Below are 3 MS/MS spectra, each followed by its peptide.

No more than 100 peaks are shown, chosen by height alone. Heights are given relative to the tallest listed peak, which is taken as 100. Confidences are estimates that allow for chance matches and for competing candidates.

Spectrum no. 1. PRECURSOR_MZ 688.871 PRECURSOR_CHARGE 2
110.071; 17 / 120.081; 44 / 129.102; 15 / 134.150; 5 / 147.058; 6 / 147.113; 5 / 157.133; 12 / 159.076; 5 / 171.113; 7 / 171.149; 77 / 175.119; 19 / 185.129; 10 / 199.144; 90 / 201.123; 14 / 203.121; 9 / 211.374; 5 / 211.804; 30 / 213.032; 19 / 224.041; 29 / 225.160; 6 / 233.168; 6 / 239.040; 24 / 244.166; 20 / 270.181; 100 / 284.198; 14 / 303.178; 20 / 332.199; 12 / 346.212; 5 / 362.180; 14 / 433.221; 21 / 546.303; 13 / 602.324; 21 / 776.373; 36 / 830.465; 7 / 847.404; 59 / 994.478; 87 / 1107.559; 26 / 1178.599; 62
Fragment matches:
175.119: y1
303.178: y2
602.324: y5
776.373: y6
847.404: y7
994.478: y8
1107.559: y9
1178.599: y10
199.144: b2
270.181: b3
171.149: a2
157.133: AL-CO internal
171.113: VA internal
185.129: AL internal
284.198: VAL internal
332.199: ALF internal
120.081: imm. F
Peptide: VVALFAC[+71.0371]GLEQR
Probability correct: 90%
Alternatives: none

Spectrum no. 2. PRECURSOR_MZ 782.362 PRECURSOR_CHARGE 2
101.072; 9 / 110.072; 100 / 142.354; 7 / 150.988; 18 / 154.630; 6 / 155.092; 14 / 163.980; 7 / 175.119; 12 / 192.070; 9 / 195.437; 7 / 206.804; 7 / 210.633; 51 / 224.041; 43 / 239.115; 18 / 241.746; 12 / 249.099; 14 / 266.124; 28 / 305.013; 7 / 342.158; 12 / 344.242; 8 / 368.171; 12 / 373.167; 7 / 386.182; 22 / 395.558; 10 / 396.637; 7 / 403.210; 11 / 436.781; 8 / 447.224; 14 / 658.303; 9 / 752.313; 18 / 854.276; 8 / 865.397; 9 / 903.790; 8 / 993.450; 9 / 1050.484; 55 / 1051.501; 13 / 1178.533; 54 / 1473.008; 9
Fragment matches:
175.119: y1
447.224: y4
752.313: y6
865.397: y7
993.450: y8
1050.484: y9
1178.533: y10
658.303: y11++
386.182: b3
368.171: b3-H2O
239.115: TH internal
266.124: HQ internal
101.072: imm. Q
110.072: imm. H
Peptide: FTHQGQIC[+71.0371]MSANR
Probability correct: 90%
Alternatives: none

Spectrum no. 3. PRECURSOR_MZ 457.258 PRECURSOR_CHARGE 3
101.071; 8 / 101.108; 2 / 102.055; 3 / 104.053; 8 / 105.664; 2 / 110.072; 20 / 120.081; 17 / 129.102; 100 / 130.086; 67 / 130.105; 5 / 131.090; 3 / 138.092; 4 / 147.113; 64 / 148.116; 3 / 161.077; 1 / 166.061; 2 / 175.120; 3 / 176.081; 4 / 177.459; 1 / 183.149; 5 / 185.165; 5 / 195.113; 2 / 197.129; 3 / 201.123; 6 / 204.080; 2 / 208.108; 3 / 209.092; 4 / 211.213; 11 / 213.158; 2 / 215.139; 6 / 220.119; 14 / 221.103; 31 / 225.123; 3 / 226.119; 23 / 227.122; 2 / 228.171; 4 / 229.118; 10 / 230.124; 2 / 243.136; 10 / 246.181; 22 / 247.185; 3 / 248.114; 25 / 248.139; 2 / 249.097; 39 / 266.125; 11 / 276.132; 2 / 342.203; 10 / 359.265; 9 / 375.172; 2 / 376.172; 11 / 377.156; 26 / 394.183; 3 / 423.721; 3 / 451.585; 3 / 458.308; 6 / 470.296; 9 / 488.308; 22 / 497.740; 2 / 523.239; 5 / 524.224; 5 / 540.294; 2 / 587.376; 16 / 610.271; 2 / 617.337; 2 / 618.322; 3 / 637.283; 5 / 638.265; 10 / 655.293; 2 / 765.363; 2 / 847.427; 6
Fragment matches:
147.113: y1
246.181: y2
359.265: y3
488.308: y4
587.376: y5
266.125: b2
394.183: b3
655.293: b5
129.102: y1-H2O
130.086: y1-NH3
228.171: y2-H2O
470.296: y4-H2O
248.114: b2-H2O
249.097: b2-NH3
376.172: b3-H2O
377.156: b3-NH3
523.239: b4-H2O
524.224: b4-NH3
637.283: b5-H2O
638.265: b5-NH3
497.740: b8-NH3++
101.071: a1
451.585: p-NH3+++
185.165: LV-CO internal
201.123: VE-CO internal
213.158: LV internal
215.139: EL-CO internal
225.123: EL-H2O internal
229.118: VE internal
243.136: EL internal
248.139: QF-CO internal
276.132: QF internal
342.203: VEL internal
101.108: imm. K
102.055: imm. E
110.072: imm. H
120.081: imm. F
130.105: y1-H2O 13C
131.090: y1-NH3 13C
148.116: y1 13C
230.124: VE internal 13C
247.185: y2 13C
Peptide: QHQFNKVELVK
Probability correct: 99%
Alternatives: none
Matched intensity: 79%; Order not shown by the fragments: Q1-H2, F4-N5

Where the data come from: The sample originates from Bacillus subtilis subsp. subtilis str. 168. The digest was prepared with trypsin. Data were collected on Q Exactive.